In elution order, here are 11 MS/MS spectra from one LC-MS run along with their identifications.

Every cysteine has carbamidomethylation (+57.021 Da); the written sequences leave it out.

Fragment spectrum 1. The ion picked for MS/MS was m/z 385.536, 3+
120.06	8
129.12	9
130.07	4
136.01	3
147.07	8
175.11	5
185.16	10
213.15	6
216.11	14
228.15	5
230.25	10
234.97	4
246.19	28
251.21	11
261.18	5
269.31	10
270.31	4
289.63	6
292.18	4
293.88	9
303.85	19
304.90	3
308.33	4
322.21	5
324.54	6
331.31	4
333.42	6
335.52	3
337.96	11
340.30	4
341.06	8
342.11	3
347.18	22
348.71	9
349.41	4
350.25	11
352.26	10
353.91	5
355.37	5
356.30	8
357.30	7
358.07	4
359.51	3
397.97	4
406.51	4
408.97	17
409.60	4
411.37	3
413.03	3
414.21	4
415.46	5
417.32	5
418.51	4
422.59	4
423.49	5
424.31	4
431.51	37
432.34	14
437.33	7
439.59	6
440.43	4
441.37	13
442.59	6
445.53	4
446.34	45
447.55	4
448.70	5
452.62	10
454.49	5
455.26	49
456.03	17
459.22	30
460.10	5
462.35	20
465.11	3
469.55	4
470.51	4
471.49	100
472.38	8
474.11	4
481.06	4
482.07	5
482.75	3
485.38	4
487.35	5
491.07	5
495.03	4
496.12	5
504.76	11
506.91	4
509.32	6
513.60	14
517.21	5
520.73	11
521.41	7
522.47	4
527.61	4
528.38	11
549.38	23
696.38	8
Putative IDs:
* HLAHFSSEVK: 99%
Assignments: 120.06 F immonium; 129.12 y1-H2O; 147.07 y1; 230.25 b4(2+); 246.19 y2; 251.21 b2; 303.85 b5(2+); 322.21 b3; 347.18 b6(2+); 348.71 y6(2+); 441.37 b4-H2O; 446.34 b8-H2O(2+); 455.26 b8(2+); 459.22 b4; 460.10 b4 13C; 462.35 y4; 504.76 b9(2+); 549.38 y5; 696.38 y6

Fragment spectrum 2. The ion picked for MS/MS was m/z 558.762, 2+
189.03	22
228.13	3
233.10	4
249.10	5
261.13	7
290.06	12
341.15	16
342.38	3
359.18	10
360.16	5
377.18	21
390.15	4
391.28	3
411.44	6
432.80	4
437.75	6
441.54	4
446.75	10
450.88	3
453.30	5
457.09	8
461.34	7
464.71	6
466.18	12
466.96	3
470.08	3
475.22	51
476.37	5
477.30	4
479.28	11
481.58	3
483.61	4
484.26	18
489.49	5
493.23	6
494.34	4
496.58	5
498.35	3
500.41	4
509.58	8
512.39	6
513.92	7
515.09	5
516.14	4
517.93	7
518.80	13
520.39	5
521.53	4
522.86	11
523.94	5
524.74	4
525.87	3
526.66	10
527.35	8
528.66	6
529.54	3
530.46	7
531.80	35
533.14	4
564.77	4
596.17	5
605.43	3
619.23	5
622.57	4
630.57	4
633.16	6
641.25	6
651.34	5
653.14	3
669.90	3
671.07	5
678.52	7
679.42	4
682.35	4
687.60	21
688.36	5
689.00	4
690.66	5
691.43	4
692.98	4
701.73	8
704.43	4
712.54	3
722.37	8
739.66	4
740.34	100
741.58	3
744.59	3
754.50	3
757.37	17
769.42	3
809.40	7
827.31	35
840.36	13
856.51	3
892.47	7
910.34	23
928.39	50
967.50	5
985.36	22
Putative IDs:
* STGEHEVSTGL: 99%
Assignments: 189.03 y2 or b2; 228.13 b3-H2O; 290.06 y3; 359.18 y4-H2O; 377.18 y4; 641.25 b6; 740.34 b7; 827.31 b8; 910.34 b9-H2O or y9-H2O; 928.39 y9; 985.36 b10

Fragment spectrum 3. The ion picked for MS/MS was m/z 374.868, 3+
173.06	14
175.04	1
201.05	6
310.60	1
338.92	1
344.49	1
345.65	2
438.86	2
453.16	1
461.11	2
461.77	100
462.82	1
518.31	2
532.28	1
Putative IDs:
* ISNFSANLTR: 90%
Assignments: 173.06 a2; 201.05 b2; 461.77 y8(2+)

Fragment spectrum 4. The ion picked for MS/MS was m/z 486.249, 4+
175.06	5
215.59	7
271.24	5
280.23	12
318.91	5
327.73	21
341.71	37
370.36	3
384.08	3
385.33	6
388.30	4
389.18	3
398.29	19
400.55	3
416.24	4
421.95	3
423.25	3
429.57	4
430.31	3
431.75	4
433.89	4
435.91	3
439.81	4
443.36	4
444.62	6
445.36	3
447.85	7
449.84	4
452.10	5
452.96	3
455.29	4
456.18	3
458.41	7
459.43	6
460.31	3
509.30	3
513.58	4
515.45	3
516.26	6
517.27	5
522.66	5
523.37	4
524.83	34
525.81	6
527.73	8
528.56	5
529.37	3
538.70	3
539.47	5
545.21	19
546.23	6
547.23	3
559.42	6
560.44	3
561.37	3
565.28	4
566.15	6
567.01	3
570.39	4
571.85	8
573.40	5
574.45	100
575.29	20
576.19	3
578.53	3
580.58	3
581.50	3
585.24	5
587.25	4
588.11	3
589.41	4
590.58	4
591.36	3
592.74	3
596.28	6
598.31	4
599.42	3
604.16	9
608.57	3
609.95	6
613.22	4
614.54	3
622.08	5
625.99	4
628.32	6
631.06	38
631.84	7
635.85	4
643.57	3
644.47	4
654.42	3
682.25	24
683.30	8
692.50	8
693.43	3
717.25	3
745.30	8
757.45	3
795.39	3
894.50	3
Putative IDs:
* RMQEHIVCLTDEVRR: 99%
Assignments: 175.06 y1; 280.23 y4(2+); 341.71 b5(2+); 398.29 b6(2+) or b3-H2O; 416.24 b3; 430.31 y3; 524.83 y8(2+); 545.21 b4; 546.23 b4 13C; 574.45 y9(2+); 631.06 y10(2+); 682.25 b5; 683.30 b5 13C; 692.50 b11(2+); 795.39 b6; 894.50 b7

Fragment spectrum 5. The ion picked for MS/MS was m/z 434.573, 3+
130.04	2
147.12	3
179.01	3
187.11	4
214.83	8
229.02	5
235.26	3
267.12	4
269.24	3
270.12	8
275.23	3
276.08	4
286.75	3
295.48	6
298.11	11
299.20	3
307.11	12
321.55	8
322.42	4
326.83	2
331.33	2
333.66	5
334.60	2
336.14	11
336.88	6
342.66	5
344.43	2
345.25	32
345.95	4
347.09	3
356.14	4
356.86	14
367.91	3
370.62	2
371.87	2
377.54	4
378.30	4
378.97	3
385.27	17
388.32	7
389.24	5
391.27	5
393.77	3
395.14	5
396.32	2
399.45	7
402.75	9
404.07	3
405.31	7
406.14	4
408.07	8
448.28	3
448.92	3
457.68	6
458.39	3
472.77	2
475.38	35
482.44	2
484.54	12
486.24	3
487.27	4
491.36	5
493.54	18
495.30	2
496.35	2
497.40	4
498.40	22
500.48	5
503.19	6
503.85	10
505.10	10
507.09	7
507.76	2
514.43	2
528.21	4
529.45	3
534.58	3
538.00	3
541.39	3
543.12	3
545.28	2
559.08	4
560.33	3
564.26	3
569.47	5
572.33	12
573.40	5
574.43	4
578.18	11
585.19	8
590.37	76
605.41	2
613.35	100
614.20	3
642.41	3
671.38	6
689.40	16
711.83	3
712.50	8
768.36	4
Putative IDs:
* RLDLDVDSLQK: 99%
Assignments: 147.12 y1; 275.23 y2; 307.11 b5(2+); 345.25 y6(2+); 356.86 b6(2+); 385.27 b3; 388.32 y3; 402.75 y7(2+); 475.38 y4; 498.40 b4; 572.33 y5-H2O; 578.18 b10(2+); 590.37 y5; 613.35 b5; 614.20 b5 13C; 689.40 y6; 712.50 b6

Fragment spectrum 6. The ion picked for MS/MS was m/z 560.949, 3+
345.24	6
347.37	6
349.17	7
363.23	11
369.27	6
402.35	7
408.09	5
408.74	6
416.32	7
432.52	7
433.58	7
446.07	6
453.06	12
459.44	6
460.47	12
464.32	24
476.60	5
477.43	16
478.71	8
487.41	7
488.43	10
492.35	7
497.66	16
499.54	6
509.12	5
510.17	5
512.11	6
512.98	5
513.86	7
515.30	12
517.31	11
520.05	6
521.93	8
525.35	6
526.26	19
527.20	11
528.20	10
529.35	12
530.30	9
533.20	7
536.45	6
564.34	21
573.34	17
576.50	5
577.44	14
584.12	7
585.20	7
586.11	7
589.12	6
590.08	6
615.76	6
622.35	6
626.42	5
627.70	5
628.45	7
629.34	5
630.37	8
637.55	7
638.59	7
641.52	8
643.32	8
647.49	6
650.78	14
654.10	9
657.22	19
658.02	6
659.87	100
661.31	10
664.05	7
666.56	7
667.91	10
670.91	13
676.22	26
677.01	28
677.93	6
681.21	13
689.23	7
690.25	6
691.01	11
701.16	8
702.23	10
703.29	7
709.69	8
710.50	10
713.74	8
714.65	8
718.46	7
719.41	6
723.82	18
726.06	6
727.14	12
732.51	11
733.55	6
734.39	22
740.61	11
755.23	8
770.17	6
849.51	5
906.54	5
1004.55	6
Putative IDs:
* SFQPLGPGYGISQSSR: 99%
Assignments: 349.17 y3; 363.23 b3; 477.43 y4; 526.26 y10(2+); 564.34 y5; 573.34 b5; 630.37 b6; 659.87 y13(2+); 710.50 b14(2+) or b7-NH3; 723.82 y14(2+); 734.39 y7; 1004.55 b10

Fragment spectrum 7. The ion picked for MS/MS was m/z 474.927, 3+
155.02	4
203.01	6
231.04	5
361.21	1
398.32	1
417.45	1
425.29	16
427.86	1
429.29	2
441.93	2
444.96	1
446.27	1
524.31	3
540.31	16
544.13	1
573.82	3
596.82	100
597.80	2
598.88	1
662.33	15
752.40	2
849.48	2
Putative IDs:
* VMLYLLEEKER: 90%
Assignments: 203.01 a2; 231.04 b2; 540.31 y8(2+); 596.82 y9(2+); 662.33 y10(2+)

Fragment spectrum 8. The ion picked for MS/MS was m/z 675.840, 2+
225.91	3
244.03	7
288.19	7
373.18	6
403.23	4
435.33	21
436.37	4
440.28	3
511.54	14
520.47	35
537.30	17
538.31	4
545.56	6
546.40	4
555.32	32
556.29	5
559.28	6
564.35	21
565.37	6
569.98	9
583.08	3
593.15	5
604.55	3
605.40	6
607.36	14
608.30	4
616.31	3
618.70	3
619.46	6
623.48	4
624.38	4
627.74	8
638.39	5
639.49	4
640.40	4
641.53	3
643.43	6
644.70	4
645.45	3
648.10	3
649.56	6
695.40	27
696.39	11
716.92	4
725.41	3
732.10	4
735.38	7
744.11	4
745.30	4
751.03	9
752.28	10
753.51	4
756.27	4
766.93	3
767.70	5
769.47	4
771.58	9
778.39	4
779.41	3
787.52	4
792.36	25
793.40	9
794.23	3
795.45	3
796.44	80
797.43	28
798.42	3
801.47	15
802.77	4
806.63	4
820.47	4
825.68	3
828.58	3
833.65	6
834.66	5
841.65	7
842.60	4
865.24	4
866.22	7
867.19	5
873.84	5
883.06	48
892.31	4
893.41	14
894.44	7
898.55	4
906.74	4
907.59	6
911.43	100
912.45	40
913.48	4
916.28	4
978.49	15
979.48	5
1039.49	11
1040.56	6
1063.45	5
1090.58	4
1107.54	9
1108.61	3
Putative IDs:
* [Gln->pyro-Glu]-QTVKDTMEFIR: 99%
Assignments: 288.19 y2; 435.33 y3; 436.37 y3 13C; 440.28 b4; 511.54 y8-H2O(2+); 520.47 y8(2+); 537.30 b5-H2O; 555.32 b5; 556.29 b5 13C; 564.35 y4; 565.37 y4 13C; 569.98 y9(2+); 638.39 b6-H2O; 695.40 y5; 696.39 y5 13C; 769.47 b7-H2O; 778.39 y6-H2O; 796.44 y6; 797.43 y6 13C; 893.41 y7-H2O; 911.43 y7; 912.45 y7 13C; 1039.49 y8; 1040.56 y8 13C; 1063.45 b9

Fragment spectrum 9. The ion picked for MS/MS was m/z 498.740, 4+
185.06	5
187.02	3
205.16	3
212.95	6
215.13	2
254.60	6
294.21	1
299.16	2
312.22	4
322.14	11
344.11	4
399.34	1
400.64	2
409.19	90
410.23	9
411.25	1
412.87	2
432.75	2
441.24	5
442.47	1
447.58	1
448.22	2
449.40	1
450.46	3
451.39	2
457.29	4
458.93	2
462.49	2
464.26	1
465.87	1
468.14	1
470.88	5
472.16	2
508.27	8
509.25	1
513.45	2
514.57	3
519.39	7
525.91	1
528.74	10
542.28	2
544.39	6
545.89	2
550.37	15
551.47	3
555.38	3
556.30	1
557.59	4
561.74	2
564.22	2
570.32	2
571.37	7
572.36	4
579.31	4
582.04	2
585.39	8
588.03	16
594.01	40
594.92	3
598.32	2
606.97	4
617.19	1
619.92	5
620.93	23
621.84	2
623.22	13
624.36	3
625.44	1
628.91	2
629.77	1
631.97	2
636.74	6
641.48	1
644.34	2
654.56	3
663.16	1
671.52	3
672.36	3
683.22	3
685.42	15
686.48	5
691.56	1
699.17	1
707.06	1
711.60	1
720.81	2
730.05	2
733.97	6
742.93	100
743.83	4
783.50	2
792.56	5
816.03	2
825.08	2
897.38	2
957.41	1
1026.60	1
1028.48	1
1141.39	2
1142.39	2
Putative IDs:
* VIMPMVMHTEAEDVSFR: 99%
Assignments: 185.06 a2; 205.16 y3(2+); 254.60 y4(2+); 312.22 y5(2+); 322.14 y2; 344.11 b3; 409.19 y3; 410.23 y3 13C; 441.24 b4; 508.27 y4; 509.25 y4 13C; 550.37 y14(3+); 585.39 b10(2+); 588.03 y15-H2O(3+); 594.01 y15(3+); 620.93 b11(2+); 623.22 y5; 624.36 y5 13C; 685.42 b12(2+); 742.93 b13(2+); 792.56 b14(2+); 825.08 y14(2+)

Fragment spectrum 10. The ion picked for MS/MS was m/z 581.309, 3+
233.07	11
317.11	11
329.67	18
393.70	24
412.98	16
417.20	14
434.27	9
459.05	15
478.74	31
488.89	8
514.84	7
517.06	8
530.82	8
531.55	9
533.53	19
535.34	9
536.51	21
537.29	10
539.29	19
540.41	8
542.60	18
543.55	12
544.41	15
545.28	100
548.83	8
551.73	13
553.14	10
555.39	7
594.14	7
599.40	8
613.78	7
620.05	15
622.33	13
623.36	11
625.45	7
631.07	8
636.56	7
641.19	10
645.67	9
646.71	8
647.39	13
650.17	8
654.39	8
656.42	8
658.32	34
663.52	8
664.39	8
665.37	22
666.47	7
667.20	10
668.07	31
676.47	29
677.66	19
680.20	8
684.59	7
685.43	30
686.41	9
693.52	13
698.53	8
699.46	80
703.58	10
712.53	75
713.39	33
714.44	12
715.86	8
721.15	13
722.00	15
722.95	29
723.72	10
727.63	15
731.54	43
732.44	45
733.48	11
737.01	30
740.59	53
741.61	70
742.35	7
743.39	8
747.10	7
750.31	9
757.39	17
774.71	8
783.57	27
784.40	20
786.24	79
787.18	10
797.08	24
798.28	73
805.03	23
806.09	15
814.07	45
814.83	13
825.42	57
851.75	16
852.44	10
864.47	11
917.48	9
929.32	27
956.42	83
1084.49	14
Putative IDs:
* RLFQLQMCEYLIK: 99%
Assignments: 329.67 b5(2+); 393.70 b6(2+); 417.20 b3; 478.74 y7(2+); 539.29 b8(2+); 545.28 b4; 599.40 y9(2+); 647.39 y5-H2O; 658.32 b5; 663.52 y10(2+); 665.37 y5; 666.47 y5 13C; 685.43 b10(2+); 737.01 y11(2+); 741.61 b11(2+); 798.28 b12(2+); 825.42 y6; 917.48 b7; 956.42 y7; 1084.49 y8

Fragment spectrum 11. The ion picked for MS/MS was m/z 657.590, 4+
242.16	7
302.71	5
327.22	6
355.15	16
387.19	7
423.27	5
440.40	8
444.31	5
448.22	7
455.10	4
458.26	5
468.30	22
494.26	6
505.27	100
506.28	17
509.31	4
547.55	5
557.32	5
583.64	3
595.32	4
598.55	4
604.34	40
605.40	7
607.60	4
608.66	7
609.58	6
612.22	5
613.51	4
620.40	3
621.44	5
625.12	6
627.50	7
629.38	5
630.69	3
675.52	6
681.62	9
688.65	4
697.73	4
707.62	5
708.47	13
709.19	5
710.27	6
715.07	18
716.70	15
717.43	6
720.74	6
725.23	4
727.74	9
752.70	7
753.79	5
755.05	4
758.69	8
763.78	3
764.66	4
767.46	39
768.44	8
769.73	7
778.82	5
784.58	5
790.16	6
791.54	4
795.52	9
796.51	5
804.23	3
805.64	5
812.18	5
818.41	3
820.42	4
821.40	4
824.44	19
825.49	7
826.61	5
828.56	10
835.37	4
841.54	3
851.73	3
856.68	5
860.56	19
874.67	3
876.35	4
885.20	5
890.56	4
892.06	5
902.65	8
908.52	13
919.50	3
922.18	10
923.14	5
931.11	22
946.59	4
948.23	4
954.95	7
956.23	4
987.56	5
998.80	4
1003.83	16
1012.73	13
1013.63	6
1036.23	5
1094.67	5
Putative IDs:
* AGLILPTELWTAM[Oxidation]LNYGYVGCIR: 99%
Assignments: 242.16 b3; 355.15 b4; 440.40 a5; 448.22 y3; 468.30 b5; 505.27 y4; 506.28 y4 13C; 604.34 y5; 605.40 y5 13C; 681.62 y11(2+); 716.70 y12(2+); 767.46 y6 or y13(2+); 795.52 b8; 796.51 b8 13C; 824.44 y7; 825.49 y7 13C; 860.56 y14(2+); 890.56 b9-H2O; 908.52 b9; 922.18 b17-H2O(2+); 931.11 b17(2+); 987.56 y8; 1012.73 b18(2+); 1094.67 b10

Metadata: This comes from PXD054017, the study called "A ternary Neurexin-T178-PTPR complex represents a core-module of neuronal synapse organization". The study covers Mus musculus and Rattus norvegicus. Multi-epitope affinity purifications with many antibodies against synaptic proteins, using solubilized mouse brain membranes, were analysed by label-free MS to map trans-synaptic protein networks; IgG and target-knockout APs serve as negative controls. Knockdown of the tetraspanin T178B in cultured neurons tested its role in the Neurexin-T178-PTPR core module. The sample: material: brain membrane fraction; treatment: affinity purification with anti-NRX3; method: Orbitrap Elite, CID top10. Digestion was done with trypsin. Fragment masses are of low resolution, good to about 0.5 m/z.